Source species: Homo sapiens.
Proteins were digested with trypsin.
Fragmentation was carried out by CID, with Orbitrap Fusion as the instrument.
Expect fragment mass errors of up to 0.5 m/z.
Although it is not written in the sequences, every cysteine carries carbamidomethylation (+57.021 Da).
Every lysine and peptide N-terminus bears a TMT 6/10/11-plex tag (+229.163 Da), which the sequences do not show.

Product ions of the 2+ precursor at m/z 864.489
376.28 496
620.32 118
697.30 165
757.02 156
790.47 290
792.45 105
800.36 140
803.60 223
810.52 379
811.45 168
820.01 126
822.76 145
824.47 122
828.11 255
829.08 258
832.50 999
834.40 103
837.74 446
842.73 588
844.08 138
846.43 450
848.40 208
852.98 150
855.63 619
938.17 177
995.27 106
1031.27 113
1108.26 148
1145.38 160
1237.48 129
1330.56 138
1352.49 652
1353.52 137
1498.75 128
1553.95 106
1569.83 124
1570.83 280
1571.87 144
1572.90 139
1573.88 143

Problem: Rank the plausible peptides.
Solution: PAGQNLQGIEDK
Certainty: confident, 99%
Competing matches: none

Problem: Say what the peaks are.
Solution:
376.28: y1
620.32: y3
697.30: b5
790.47: y5
792.45: b6-H2O
810.52: b6
811.45: b6 13C
855.63: p-H2O(2+)
938.17: b7
995.27: b8
1031.27: y7
1108.26: b9
1145.38: y8
1237.48: b10
1330.56: y10
1352.49: b11
1353.52: b11 13C

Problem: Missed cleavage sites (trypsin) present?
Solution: Missed sites: 0.

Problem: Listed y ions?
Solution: y1, y3, y5, y7, y8 and y10.